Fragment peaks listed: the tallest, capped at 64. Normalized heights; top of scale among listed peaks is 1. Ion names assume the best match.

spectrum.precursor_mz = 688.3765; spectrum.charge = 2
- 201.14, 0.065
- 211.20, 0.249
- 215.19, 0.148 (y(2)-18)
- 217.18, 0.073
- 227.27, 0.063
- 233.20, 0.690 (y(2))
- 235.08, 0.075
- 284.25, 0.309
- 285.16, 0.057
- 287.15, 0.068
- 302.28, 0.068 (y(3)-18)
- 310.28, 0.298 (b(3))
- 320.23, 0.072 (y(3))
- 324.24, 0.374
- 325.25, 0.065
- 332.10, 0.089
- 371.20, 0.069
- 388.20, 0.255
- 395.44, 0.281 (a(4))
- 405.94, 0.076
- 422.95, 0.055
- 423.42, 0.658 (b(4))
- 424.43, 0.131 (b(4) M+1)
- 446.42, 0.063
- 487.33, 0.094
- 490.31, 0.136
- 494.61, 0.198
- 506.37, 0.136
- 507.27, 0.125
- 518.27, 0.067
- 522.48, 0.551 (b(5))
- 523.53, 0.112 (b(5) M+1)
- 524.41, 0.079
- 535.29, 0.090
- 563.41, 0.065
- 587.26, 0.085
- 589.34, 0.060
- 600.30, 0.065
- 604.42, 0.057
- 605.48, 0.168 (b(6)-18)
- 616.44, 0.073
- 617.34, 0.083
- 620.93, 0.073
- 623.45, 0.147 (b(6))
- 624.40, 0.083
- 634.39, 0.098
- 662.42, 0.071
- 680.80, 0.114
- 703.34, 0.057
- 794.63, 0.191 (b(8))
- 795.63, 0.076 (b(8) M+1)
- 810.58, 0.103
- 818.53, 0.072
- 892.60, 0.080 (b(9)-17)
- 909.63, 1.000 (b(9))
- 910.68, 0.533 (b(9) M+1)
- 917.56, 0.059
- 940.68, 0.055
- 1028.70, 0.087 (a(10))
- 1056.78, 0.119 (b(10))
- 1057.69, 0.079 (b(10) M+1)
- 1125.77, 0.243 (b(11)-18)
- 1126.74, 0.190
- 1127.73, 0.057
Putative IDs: {"VPLIVTGNDFSTL": 0.99}
PTMs: none; Chemical formula: C63H102N14O20; Theoretical neutral mass: 1374.7395 Da; Error: -0.8 ppm; Intensity explained: 56%; Bond coverage: 8 of 12; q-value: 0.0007; Measured neutral mass: 1374.738 Da; Residues the ladder does not order: V1-L3, G7-N8, T12-L13

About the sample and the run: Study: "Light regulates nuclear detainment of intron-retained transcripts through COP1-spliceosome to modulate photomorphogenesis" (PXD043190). Sample origin: Arabidopsis thaliana. The digest was prepared with trypsin. These are HCD spectra acquired on Orbitrap Fusion. Fragment m/z values are accurate only to about 0.5.